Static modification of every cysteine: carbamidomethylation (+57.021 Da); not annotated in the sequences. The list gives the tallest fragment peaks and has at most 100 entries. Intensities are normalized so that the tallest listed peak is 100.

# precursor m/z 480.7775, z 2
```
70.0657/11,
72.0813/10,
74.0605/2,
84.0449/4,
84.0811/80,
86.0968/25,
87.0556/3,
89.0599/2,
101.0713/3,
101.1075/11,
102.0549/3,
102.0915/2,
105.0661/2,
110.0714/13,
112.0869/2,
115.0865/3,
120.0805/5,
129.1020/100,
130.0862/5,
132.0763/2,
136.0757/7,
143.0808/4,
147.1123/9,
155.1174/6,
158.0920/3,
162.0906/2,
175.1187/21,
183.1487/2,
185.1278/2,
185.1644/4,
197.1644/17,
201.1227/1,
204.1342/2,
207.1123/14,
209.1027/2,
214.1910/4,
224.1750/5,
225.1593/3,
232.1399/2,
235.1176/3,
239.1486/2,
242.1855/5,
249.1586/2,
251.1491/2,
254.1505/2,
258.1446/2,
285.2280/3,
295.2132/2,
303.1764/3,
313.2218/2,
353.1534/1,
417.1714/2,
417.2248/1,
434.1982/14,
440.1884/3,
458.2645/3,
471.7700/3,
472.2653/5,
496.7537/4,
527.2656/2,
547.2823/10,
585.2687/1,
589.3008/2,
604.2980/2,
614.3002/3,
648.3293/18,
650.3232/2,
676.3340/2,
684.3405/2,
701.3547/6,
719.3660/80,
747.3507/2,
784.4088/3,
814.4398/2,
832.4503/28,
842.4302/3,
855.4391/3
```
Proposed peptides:
- KIATIGSDR (prob. 0.99)
Modified residues: none
Chemical formula: C40H73N13O14
Monoisotopic mass: 959.5400 Da
Precursor error: +0.5 ppm
Intensity explained: 53%
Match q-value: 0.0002
From protein: Peptidylprolyl isomerase domain and WD repeat-containing protein 1 (Ppwd1, Q8CEC6)
Position in protein: 294-302
Organism: Mus musculus
Order not fixed by the main ion series: G6-D8
Assignments:
y7	719.3660
imm. K-17	84.0811
y8	832.4503
imm. L/I	86.0968
y1	175.1187
y6	648.3293
y4	434.1982
a1	101.1075
y5	547.2823
y7-18	701.3547
b2-18	224.1750
b2	242.1855
precursor-17^2	472.2653
a2	214.1910
b2-17	225.1593
y1-17	158.0920
a3	285.2280
precursor-18^2	471.7700
b3	313.2218
imm. R-17	112.0869
y4-17	417.1714
y8-18	814.4398
imm. T	74.0605
b3-18	295.2132
int(IGS)	258.1446
Probably co-isolated: SFSQHAGLSSHQR/3 at m/z 481.24, with y2 303.1764, y4 527.2656, y5 614.3002, y7 784.4088, y8 855.4391

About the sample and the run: Taxon: Mus musculus. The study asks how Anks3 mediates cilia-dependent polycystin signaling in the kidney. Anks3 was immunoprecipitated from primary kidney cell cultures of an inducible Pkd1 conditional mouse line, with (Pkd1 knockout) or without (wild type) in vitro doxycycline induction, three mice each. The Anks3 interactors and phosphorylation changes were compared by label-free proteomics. Experimental condition: strain: Pkd1 flox/flox; Pax8rtTA; TetOCre; material: primary kidney cell culture; extract: anti-Anks3 immunoprecipitate, 75 kDa gel band. The peptides come from proteins digested with trypsin. The data come from Q Exactive Plus.